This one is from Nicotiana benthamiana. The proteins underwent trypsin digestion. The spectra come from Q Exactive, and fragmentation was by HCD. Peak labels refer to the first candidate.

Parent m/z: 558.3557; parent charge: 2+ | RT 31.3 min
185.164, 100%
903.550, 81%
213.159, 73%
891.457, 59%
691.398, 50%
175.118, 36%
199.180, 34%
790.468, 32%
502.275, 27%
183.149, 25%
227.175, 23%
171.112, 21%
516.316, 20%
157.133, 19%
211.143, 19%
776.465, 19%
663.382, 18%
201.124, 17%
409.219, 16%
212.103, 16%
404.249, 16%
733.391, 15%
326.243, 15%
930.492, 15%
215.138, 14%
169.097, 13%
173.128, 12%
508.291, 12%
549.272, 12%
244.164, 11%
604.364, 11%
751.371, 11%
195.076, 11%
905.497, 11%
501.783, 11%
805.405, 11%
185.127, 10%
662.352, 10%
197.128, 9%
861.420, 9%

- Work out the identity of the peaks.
  404.25 [y4], 604.36 [y6 +SI], 691.40 [y7 +S], 790.47 [y8 +V], 903.55 [y9 +L], 213.16 [b2 +IV], 326.24 [b3 +L], 185.16 [a2], 171.11 [internal-IG], 173.13 [internal-SI-CO], 201.12 [internal-SI]

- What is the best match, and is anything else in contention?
  IVLVSSIGVTK, 0.99